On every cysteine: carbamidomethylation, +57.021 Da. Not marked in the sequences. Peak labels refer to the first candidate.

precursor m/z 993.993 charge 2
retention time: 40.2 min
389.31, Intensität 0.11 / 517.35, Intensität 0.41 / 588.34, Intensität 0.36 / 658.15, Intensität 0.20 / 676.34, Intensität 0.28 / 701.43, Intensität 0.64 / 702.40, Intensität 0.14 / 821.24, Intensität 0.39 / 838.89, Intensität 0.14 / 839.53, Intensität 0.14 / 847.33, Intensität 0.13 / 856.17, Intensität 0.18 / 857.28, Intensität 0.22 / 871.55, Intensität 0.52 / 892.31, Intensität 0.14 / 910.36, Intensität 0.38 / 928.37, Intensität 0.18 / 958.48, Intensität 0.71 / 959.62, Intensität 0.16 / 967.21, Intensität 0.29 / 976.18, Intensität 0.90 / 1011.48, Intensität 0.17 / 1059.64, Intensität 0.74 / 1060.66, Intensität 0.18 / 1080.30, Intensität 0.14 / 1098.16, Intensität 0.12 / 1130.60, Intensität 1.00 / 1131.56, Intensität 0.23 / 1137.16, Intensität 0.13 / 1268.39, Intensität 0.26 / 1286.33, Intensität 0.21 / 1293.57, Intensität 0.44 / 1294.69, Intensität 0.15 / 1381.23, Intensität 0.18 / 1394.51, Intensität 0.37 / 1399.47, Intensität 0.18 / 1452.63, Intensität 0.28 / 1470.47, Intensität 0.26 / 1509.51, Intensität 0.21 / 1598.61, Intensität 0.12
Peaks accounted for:
  389.31 y3 +LEK
  517.35 y5 +GA
  588.34 y6 +A
  701.43 y7 +L
  871.55 y9 +GI
  958.48 y10 +S
  1059.64 y11 +T
  1130.60 y12 +A
  1293.57 y13 +Y
  1394.51 y14 +T
  856.17 y18(2+)
  857.28 b8
  928.37 b9 +A
  1286.33 b13
  1399.47 b14 +L
  1470.47 b15 +A
  1598.61 b17 +GA
  676.34 b7-H2O
  910.36 b9-H2O
  1011.48 b10-H2O
  1268.39 b13-H2O
  1452.63 b15-H2O
  1509.51 b16-H2O or y15
  702.40 y7+i
  959.62 y10+i
  1060.66 y11+i
  1131.56 y12+i
  1294.69 y13+i
Rank 1: EFGGSDTYATSGILAGALEK
Posterior probability: 99%
Chemical formula: C87H135N21O32
Backbone bonds with an ion: 11 of 19
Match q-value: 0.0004
Protein: Electron transfer flavoprotein small subunit (acrB_3, A0A136WAU2)
Position in protein: 88-107
Taxon: Anaerotignum neopropionicum
Measured neutral mass: 1985.971 Da
Stretches of unproven order: E1-F2, G3-D6, G12-I13, G16-A17, L18-K20

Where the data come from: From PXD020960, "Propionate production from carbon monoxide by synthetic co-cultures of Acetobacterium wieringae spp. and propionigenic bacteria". Species in the dataset: Acetobacterium wieringae and Anaerotignum neopropionicum DSM 3847. Experimental condition: strain: Acetobacterium wieringae strain JM + Anaerotignum neopropionicum DSM 3847; material: cell pellet; treatment: carbon monoxide with 20 mM acetate; medium: basal medium with 1 mM formate, 0.1 g/L yeast extract, 20 mM acetate, CO/N2/CO2 (50:30:20) headspace; time: day 15; extract: SDS lysate, in-gel trypsin digest; fraction: gel slice 2. Enzymatic digestion was performed using trypsin. The measurements used LTQ Orbitrap as the mass spectrometer and CID for fragmentation. Fragment m/z values are accurate only to about 0.5.